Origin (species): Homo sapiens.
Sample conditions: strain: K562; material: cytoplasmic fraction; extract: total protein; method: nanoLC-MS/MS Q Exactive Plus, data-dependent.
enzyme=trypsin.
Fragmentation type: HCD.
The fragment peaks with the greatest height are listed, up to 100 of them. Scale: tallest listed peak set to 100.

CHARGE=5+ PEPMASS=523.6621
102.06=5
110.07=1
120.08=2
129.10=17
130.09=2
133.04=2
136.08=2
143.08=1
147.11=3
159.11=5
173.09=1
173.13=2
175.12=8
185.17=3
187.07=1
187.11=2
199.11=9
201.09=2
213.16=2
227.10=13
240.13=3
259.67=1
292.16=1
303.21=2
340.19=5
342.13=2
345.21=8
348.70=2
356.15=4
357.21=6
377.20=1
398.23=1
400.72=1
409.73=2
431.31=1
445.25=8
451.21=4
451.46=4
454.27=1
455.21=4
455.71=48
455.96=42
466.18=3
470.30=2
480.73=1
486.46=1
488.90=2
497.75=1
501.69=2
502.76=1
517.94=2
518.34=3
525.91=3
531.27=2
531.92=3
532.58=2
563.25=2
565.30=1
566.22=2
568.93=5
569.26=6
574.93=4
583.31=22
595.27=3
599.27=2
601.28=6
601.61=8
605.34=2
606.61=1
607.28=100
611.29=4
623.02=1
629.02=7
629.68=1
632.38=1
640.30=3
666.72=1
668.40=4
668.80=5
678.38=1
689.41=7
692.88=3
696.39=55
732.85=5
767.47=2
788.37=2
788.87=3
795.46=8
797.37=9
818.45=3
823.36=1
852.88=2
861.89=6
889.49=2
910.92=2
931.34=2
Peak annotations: 175.12 -> y1 +R | 303.21 -> y2 +K | 431.31 -> y3 +K | 518.34 -> y4 +S | 259.67 -> y4(2+) | 632.38 -> y5 +N | 689.41 -> y6 +G | 345.21 -> y6(2+) | 818.45 -> y7 +E | 409.73 -> y7(2+) | 889.49 -> y8 +A | 445.25 -> y8(2+) | 502.76 -> y9(2+) +D | 531.27 -> y10(2+) +G | 611.29 -> y11(2+) +C(cam) | 668.80 -> y12(2+) +D | 732.85 -> y13(2+) +K | 488.90 -> y13(3+) | 797.37 -> y14(2+) +E | 531.92 -> y14(3+) | 861.89 -> y15(2+) +E | 574.93 -> y15(3+) | 607.28 -> y16(3+) +P | 640.30 -> y17(3+) +V | 357.21 -> b3 +KLD | 454.27 -> b4 +P | 583.31 -> b5 +E | 292.16 -> b5(2+) | 696.39 -> b6 +I | 348.70 -> b6(2+) | 795.46 -> b7 +V | 398.23 -> b7(2+) | 400.72 -> y7-H2O(2+) | 788.37 -> y14-H2O(2+) | 852.88 -> y15-H2O(2+) | 340.19 -> b3-NH3 | 565.30 -> b5-H2O | 678.38 -> b6-H2O | 668.40 -> a6 | 767.47 -> a7 | 173.09 -> int AE-CO | 185.17 -> int IV-CO | 187.07 -> int DA | 199.11 -> int PE-CO | 201.09 -> int AE | 213.16 -> int IV | 227.10 -> int PE | 342.13 -> int DPE | 356.15 -> int PEE | 455.21 -> int LDPE | 599.27 -> int PEEKD | 102.06 -> immonium E | 133.04 -> immonium C(cam) | 788.87 -> y14-H2O(2+) 13C
Likeliest peptide: KLDPEIVPEEKDC(cam)GDAEGNSKKR 0.99
Formula: C108H180N32O41S
Monoisotopic mass: 2613.2704 Da
Precursor mass error: +1.4 ppm
Protein's organism: Homo sapiens
Measured neutral mass: 2613.274 Da
Residues the ladder does not order: K1-D3